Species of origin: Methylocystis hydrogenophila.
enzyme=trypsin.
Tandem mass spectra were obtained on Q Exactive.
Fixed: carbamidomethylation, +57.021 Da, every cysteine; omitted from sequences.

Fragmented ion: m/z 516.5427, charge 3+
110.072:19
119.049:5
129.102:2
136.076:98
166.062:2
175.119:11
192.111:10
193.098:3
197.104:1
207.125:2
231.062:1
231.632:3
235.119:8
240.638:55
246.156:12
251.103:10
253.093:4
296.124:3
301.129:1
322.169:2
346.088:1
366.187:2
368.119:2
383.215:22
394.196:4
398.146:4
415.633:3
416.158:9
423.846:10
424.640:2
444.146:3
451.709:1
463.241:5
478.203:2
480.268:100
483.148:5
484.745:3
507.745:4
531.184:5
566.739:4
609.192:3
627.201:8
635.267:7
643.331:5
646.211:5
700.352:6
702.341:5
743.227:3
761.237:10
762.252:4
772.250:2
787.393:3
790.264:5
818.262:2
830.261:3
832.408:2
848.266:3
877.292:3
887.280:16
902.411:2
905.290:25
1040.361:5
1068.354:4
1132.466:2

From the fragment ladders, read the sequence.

The uncharged mass of the precursor at m/z 516.5427 (3+) is 1546.606 Da.

The y-ion series, read from the C-terminus, with a start of 19.018 (water plus a proton):
y1 175.119: +156.101 = R
y2 246.156: +71.037 = A
y3 383.215: +137.059 = H
y4 480.268: +97.053 = P
y5 643.331: +163.063 = Y
y6 700.352: +57.021 = G
y8 902.411: +202.059 = tentatively A + M, or D + S, order unknown
y10 1132.466: +230.055 = maybe D + D
MH+ minus the last y ion: 415.15 = residues not identified by this step

From a start of one proton (1.007), the b ions read from the N-terminal end:
b(n) 416.158: +415.151 = residues not identified by this step
b(n) 531.184: +115.026 = D
b(n) 646.211: +115.027 = D
b(n) 761.237: +115.026 = D
b(n) 848.266: +87.029 = S
b(n) 905.290: +57.024 = G
b(n) 1068.354: +163.064 = Y

That gives [gap 415.151]DDDSGYPHAR; these steps do not settle the rest.

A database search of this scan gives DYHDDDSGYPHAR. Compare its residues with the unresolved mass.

Gap 415.151 -> DYH (415.149)
The peptide's calculated mass is 1546.607 Da.

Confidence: very high
Peak assignments:
imm. H: 110.072
imm. Y: 136.076
y1+: 175.119
y3++: 192.111
internal PH-CO: 207.125
internal DD: 231.062
internal PH: 235.119
y4++: 240.638
y2+: 246.156
a2+: 251.103
internal HD: 253.093
internal YH: 301.129
y5++: 322.169
internal DDD: 346.088
y3-NH3+: 366.187
internal HDD: 368.119
y3+: 383.215
y7++: 394.196
b3-H2O+: 398.146
b7-H2O++: 415.633
b3+: 416.158
y11+++: 423.846
b7++: 424.640
b8-H2O++: 444.146
y8++: 451.709
y4-NH3+: 463.241
y12+++: 478.203
y4+: 480.268
internal HDDD: 483.148
b4+: 531.184
y10++: 566.739
y11++: 635.267
y5+: 643.331
b5+: 646.211
y6+: 700.352
b6-H2O+: 743.227
b6+: 761.237
b7-H2O+: 830.261
b7+: 848.266
a8+: 877.292
b8-H2O+: 887.280
y8+: 902.411
b8+: 905.290
a9+: 1040.361
b9+: 1068.354
y10+: 1132.466